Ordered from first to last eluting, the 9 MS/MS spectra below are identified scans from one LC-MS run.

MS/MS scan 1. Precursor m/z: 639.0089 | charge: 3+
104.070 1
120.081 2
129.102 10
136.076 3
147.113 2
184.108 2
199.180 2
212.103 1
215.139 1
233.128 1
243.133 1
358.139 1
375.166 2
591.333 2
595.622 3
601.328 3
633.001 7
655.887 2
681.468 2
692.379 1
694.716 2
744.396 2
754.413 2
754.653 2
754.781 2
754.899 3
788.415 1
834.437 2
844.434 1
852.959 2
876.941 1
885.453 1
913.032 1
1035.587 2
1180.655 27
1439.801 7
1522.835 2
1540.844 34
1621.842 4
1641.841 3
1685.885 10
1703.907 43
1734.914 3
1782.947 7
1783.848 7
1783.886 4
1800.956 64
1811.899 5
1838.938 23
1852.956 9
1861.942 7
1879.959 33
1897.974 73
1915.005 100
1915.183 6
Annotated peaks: 147.113: y1 +K, 1035.587: y8, 655.887: y10^2+ +FK, 1439.801: y11 +E, 1540.844: y12 +T, 1703.907: y13 +Y, 1800.956: y14 +P, 212.103: b2 +NP, 375.166: b3 +Y, 129.102: y1-18, 1522.835: y12-18, 1685.885: y13-18, 1782.947: y14-18, 358.139: b3-17, 184.108: a2, 633.001: precursor-18^3+, 1915.005: precursor, 120.081: imm. F, 136.076: imm. Y
Interpretation: NPYTEFKEFSRKQIK
How sure: near certain

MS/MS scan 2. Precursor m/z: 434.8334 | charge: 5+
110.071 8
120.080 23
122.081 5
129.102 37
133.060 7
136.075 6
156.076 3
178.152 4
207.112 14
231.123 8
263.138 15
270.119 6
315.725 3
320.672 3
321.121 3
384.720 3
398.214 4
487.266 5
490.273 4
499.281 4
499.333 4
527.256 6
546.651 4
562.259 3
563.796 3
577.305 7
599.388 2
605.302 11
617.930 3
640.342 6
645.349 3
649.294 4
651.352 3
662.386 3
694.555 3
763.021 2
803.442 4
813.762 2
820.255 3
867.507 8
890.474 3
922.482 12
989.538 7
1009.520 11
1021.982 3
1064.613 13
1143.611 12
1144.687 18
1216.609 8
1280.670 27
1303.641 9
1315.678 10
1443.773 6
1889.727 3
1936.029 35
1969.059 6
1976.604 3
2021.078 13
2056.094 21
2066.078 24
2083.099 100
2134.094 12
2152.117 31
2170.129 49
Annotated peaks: 133.060: y1 +N, 270.119: y2 +H, 398.214: y3 +K, 527.256: y4 +E, 640.342: y5 +I, 320.672: y5^2+, 384.720: y6^2+ +K, 867.507: y7 +V, 1143.611: y9 +FE, 1280.670: y10 +H, 1936.029: y15, 2083.099: y16 +F, 649.294: b5, 890.474: b7 +LK, 1303.641: b10 +HFE, 563.796: y9-17^2+, 2066.078: y16-17, 1009.520: b8-18, 207.112: a2, 2170.129: precursor, 562.259: internal FREE, 110.071: imm. H, 120.080: imm. F
Interpretation: SFREELKHFEVKIEKHN
How sure: near certain

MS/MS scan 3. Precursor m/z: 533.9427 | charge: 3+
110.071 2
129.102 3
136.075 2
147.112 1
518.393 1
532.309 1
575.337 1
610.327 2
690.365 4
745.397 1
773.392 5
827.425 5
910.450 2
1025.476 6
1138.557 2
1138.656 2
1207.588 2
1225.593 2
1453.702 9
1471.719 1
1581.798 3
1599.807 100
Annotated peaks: 147.112: y1 +K, 575.337: y5, 690.365: y6 +D, 827.425: y7 +H, 610.327: b6, 773.392: b7 +Y, 910.450: b8 +H, 1025.476: b9 +D, 1138.557: b10 +I, 1225.593: b11 +S, 1453.702: b13 +LD, 129.102: y1-18, 1207.588: b11-18, 745.397: a7, 1599.807: precursor, 110.071: imm. H, 136.075: imm. Y
Interpretation: [Gln->pyro-Glu]-QRGLTAYHDISLDK
How sure: near certain

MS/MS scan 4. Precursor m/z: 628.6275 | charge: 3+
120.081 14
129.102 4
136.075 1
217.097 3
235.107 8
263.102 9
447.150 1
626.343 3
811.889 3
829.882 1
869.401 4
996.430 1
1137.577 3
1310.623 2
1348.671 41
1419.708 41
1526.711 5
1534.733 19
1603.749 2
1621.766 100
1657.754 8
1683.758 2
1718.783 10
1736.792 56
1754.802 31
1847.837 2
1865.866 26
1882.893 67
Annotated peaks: 626.343: y5, 1137.577: y9, 1348.671: y11 +PN, 1419.708: y12 +A, 1534.733: y13 +D, 1621.766: y14 +S, 1736.792: y15 +D, 263.102: b2 +FD, 1603.749: y14-18, 1718.783: y15-18, 447.150: b4-18, 235.107: a2, 120.081: imm. F
Interpretation: FDSDAPNPREEPRAPW
How sure: very likely

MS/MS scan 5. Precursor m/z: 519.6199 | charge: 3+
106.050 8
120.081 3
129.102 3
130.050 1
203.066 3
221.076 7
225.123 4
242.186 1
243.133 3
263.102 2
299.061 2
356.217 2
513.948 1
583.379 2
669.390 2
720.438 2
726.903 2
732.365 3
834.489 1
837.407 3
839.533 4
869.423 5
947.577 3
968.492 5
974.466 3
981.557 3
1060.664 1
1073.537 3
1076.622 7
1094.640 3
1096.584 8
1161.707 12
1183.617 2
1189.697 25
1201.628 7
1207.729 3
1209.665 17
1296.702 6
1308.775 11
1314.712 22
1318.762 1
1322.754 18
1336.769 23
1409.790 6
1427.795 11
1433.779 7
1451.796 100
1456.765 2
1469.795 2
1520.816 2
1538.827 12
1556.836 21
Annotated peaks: 106.050: y1 +S, 221.076: y2 +D, 837.407: y7, 974.466: y8 +H, 1073.537: y9 +V, 1201.628: y10 +K, 1314.712: y11 +L, 1427.795: y12 +I, 130.050: b1 +[Acetyl]-S, 243.133: b2 +I, 356.217: b3 +L, 583.379: b5 +KV, 720.438: b6 +H, 947.577: b8 +AR, 1076.622: b9 +E, 1189.697: b10 +I, 1336.769: b11 +F, 1451.796: b12 +D, 203.066: y2-18, 1183.617: y10-18, 1296.702: y11-18, 1409.790: y12-18, 225.123: b2-18, 1318.762: b11-18, 1433.779: b12-18, 1161.707: a10, 1308.775: a11, 1556.836: precursor, 242.186: internal LK, 263.102: internal FD, 120.081: imm. F
Interpretation: [Acetyl]-SILKVHAREIFDS
How sure: near certain

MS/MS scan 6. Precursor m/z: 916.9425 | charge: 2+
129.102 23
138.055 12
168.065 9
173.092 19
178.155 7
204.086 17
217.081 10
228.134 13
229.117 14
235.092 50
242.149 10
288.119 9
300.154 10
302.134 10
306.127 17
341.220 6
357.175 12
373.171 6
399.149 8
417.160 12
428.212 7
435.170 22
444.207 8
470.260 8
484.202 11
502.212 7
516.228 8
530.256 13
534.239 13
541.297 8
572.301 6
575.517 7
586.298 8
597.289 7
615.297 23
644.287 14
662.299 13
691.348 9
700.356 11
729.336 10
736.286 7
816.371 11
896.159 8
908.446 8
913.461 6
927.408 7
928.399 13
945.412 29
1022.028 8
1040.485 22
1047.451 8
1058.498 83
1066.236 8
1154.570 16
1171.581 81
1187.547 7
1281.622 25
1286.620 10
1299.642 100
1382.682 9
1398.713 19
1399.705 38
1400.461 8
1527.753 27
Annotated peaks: 235.092: y2 +TD, 306.127: y3 +A, 435.170: y4 +E, 534.239: y5 +V, 662.299: y6 +Q, 373.171: b3 +EDK, 502.212: b4 +E, 615.297: b5 +I, 729.336: b6 +N, 816.371: b7 +S, 945.412: b8 +E, 1058.498: b9 +I, 1171.581: b10 +I, 586.298: b10^2+, 1299.642: b11 +Q, 1398.713: b12 +V, 1527.753: b13 +E, 288.119: y3-18, 417.160: y4-18, 516.228: y5-18, 644.287: y6-18, 484.202: b4-18, 597.289: b5-18, 927.408: b8-18, 1040.485: b9-18, 1281.622: b11-18, 691.348: b12-17^2+, 217.081: a2, 173.092: internal AT, 228.134: internal IN, 229.117: internal VE, 242.149: internal IQ, 300.154: internal VEA, 302.134: internal EAT, 341.220: internal IQV, 357.175: internal EIN, 428.212: internal QVEA, 444.207: internal EINS, 470.260: internal IQVE
Interpretation: EDKEINSEIIQVEATD
How sure: near certain

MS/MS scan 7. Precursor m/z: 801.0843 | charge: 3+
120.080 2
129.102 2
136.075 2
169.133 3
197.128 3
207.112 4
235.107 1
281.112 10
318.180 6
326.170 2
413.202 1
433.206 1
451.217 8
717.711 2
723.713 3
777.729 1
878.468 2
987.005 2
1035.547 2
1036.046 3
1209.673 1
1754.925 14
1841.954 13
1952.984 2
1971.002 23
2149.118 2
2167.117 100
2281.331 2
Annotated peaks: 1209.673: y12, 1754.925: y17, 1841.954: y18 +S, 1971.002: y19 +E, 1035.547: y20^2+ +V, 2167.117: y21 +P, 235.107: b2 +AY, 1952.984: y19-18, 2149.118: y21-18, 207.112: a2, 169.133: internal PV-28, 197.128: internal PV, 326.170: internal PVE, 413.202: internal PVES, 136.075: imm. Y, 1036.046: y20^2+ iso1
Interpretation: AYPVESPEGYVAYSKAATVTGKL
How sure: very likely

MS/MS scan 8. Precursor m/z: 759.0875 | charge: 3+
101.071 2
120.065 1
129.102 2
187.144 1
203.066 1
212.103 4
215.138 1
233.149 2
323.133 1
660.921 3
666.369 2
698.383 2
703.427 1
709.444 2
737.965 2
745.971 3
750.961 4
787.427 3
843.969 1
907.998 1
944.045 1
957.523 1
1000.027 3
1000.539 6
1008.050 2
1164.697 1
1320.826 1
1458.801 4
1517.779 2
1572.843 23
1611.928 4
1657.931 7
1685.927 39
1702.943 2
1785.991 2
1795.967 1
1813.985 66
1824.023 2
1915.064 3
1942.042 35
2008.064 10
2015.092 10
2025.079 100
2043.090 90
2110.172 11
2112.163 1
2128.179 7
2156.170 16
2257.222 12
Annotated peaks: 120.065: y1 +T, 233.149: y2 +I, 944.045: y16^2+, 203.066: b2 +SD, 1458.801: b13, 1572.843: b14 +N, 1685.927: b15 +I, 1813.985: b16 +Q, 1942.042: b17 +Q, 2043.090: b18 +T, 2156.170: b19 +I, 215.138: y2-18, 1795.967: b16-18, 2025.079: b18-18, 1657.931: a15, 1785.991: a16, 2015.092: a18, 2128.179: a19, 101.071: imm. Q
Interpretation: SDSVTIFRSRPVINIQQTIT
How sure: very likely

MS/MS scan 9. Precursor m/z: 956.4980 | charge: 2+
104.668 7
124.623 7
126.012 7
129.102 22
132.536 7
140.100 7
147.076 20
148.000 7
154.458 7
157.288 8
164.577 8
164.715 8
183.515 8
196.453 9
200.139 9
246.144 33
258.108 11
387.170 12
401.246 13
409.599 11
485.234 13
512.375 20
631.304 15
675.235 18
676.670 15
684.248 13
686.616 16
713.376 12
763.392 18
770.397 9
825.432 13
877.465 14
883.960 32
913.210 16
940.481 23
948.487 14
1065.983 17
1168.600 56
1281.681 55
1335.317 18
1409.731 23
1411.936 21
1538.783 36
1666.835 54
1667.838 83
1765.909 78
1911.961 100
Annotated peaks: 147.076: y1 +Q, 246.144: y2 +V, 631.304: y5 +QEQ, 940.481: b8, 1168.600: b10 +EV, 1281.681: b11 +I, 1409.731: b12 +Q, 1538.783: b13 +E, 1666.835: b14 +Q, 1765.909: b15 +V, 485.234: y4-18, 258.108: internal QE, 1667.838: b14 iso1
Interpretation: EKHDFVALEVIQEQVQ
How sure: very likely

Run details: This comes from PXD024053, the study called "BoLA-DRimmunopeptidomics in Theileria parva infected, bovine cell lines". Sample organism: Bos taurus. Note that the peptides were measured with no protease digestion.